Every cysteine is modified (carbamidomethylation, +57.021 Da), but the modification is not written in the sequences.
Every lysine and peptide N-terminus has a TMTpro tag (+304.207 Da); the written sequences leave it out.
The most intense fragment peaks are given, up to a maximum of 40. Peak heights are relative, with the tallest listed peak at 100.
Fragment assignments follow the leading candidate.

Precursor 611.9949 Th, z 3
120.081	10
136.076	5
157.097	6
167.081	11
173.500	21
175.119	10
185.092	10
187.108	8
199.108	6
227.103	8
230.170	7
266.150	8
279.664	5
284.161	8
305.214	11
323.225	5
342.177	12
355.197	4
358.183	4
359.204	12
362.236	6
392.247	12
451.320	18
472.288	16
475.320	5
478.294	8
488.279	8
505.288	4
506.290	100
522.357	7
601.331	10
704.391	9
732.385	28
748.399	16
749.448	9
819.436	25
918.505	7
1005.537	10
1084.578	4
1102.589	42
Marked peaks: 120.081: F immonium, 157.097: internal PS-CO, 167.081: internal PS-H2O, 175.119: y1, 185.092: internal PS, 187.108: internal SV, 199.108: internal PE-CO, 227.103: internal PE, 266.150: internal PSV-H2O, 284.161: internal PSV, 305.214: tag ion, 342.177: y3-NH3, 355.197: internal PSVA, 359.204: y3, 392.247: b1, 472.288: y4, 478.294: a2, 488.279: b2-H2O, 506.290: b2, 601.331: y5, 704.391: a4, 732.385: b4, 748.399: y6, 819.436: y7, 918.505: y8, 1005.537: y9, 1084.578: y10-H2O, 1102.589: y10
Ranking:
1) SNPEPSVAFELPSR (almost certain, 99%)
Mods: only the fixed ones; Chemical formula: C75[13C]7H129N19[15N]2O26; Monoisotopic mass: 1832.9593 Da; Precursor mass error: +1.9 ppm; Intensity explained: 81%; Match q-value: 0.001; Measured neutral mass: 1832.963 Da; Order not fixed by the main ion series: P3-E4, P12-S13

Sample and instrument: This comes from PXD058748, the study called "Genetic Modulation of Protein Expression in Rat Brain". Origin (species): Rattus norvegicus. Sample conditions: material: whole brain. Proteolytic enzyme: trypsin. Precursors were fragmented using HCD; instrument: Orbitrap Fusion.